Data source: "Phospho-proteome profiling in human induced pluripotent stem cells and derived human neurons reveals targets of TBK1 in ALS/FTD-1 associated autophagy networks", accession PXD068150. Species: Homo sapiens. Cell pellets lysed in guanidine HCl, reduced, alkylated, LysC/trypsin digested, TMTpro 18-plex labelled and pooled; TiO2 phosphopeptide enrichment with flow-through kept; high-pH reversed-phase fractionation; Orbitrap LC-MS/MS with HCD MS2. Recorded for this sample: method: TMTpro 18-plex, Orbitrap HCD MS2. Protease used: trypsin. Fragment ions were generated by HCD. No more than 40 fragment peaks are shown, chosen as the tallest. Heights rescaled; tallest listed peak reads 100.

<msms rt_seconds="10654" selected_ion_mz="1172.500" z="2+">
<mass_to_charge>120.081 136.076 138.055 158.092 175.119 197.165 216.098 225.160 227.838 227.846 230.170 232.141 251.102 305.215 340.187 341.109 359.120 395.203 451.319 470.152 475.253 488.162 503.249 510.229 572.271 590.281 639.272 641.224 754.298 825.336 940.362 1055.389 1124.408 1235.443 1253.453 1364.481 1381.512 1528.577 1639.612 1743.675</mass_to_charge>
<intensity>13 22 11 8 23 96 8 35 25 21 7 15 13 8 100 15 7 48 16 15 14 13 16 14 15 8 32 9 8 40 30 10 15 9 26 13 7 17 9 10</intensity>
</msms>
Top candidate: [+304.2071]-DYSQFQESDDADEDYGR
Conf.: probable, 90%
Modified residues: a TMTpro tag on the N-terminus
Intensity explained: 45%
Bond coverage: 9 of 16
Species: Homo sapiens
Termini: one end was not made by the enzyme
Ion assignments: 175.119 [y1], 232.141 [y2], 395.203 [y3], 510.229 [y4], 639.272 [y5], 754.298 [y6], 825.336 [y7], 940.362 [y8], 1055.389 [y9], 158.092 [y1-NH3], 1124.408 [y10-H2O], 1253.453 [y11-H2O], 1381.512 [y12-H2O], 1528.577 [y13-H2O], 1743.675 [y15-H2O], 216.098 [SQ internal], 251.102 [YS internal], 120.081 [immonium F], 136.076 [immonium Y], 305.215 [intact tag]